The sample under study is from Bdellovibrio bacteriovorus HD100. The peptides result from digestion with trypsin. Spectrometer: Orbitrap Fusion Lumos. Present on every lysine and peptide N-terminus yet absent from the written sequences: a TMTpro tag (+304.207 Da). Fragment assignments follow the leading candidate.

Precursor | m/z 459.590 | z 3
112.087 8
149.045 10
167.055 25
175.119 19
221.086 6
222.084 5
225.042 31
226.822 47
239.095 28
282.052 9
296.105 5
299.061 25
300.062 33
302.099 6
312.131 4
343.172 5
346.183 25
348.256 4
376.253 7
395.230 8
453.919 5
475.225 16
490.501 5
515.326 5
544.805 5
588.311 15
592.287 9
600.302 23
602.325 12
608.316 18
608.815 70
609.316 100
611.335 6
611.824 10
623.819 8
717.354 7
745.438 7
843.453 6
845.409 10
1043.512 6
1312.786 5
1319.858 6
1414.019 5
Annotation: 175.119 = y1; 346.183 = y3; 475.225 = y4; 588.311 = y5; 717.354 = y6; 845.409 = y7; 376.253 = b1; 395.230 = b4 2+; 544.805 = b7 2+; 515.326 = b2-NH3; 348.256 = a1; 453.919 = parent-NH3 3+; 112.087 = imm. R-NH3
Assignment: ARQELEGNR
Certainty: 99%
Mods: only the fixed ones
Monoisotopic mass: 1375.7493 Da
Backbone bonds with an ion: 8 of 8
Neutral mass: 1375.748 Da
Order taken from the database: none